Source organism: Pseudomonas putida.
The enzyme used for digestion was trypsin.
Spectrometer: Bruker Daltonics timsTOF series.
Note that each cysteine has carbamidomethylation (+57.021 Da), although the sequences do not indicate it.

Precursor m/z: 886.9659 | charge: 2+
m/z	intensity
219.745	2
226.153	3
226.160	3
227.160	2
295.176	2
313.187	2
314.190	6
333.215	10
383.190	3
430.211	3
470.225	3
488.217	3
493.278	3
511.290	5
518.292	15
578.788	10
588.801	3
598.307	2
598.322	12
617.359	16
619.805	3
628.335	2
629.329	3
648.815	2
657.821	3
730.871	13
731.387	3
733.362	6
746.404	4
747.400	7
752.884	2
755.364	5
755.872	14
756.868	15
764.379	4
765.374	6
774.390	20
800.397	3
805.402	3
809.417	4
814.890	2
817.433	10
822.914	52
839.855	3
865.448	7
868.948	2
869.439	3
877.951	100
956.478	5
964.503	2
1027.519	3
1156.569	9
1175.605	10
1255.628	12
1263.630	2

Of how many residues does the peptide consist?
17 residues in total.

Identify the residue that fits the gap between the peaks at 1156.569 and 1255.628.
The two peaks differ by 99.059; this matches valine (V), residue mass 99.068.

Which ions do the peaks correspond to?
333.215  y3
518.292  y5
617.359  y6
746.404  y7
817.433  y8
964.503  y9
1175.605  y11
730.871  y14^2
774.390  y15^2
822.914  y16^2
226.153  b2
313.187  b3
511.290  b5
598.322  b6
809.417  b8
956.478  b9
1027.519  b10
1156.569  b11
578.788  b11^2
1255.628  b12
764.379  b15^2
765.374  y15-H2O^2
295.176  b3-H2O
493.278  b5-H2O
470.225  b9-NH3^2
619.805  b12-NH3^2
755.364  b15-H2O^2
755.872  b15-NH3^2
805.402  b16-NH3^2
877.951  precursor-H2O^2
383.190  int. PSPT
430.211  int. PNFA

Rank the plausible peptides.
KPSPTSPNFAEVGQSVK [confident]

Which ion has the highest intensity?
Identity of m/z 877.951: precursor-H2O^2 - the whole peptide after loss of water.

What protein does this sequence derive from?
Biotin carboxyl carrier protein of acetyl-CoA carboxylase (C1S65_23460, A0AAD0L9Z3), residues 92 to 108; number of other genes with the same peptide: 10.

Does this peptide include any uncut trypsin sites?
Count: 0.